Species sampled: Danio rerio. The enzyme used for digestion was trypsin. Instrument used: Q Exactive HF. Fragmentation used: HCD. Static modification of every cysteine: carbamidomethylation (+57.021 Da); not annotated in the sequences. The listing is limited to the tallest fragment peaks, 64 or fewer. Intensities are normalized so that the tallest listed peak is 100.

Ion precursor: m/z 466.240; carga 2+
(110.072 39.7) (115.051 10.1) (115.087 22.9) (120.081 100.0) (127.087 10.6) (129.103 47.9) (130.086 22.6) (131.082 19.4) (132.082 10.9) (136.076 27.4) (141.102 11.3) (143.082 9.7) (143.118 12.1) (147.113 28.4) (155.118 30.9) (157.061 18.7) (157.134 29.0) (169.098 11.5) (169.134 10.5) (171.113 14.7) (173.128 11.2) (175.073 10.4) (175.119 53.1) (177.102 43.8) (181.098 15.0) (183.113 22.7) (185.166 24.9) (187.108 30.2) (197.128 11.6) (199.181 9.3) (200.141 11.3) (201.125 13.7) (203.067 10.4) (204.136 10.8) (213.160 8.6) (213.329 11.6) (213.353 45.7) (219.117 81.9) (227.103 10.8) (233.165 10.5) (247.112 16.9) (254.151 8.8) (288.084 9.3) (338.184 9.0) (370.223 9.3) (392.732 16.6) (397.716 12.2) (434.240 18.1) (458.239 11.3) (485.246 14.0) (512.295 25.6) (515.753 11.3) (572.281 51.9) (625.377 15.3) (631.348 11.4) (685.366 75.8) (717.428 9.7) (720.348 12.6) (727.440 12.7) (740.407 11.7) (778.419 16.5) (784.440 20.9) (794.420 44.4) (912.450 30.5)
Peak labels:
* 175.119 = y1
* 338.184 = y2
* 485.246 = y3
* 572.281 = y4
* 685.366 = y5
* 784.440 = y6
* 247.112 = b2
* 183.113 = b2-CH4SO
* 219.117 = a2
* 434.240 = precursor-CH4SO++
* 120.081 = imm(F)
* 136.076 = imm(Y)
Top candidate: M[+15.9949]VLSFYR (high, 99%)
Modified residues: oxidation on M1 | Matched intensity: 35% | Bonds covered: 6 of 6 | From protein: IQ motif-containing GTPase-activating protein 2 (iqgap2, A2CE93) | Protein positions: 1063-1069 | Species: Danio rerio | Neutral mass: 930.465 Da | Order not fixed by the main ion series: none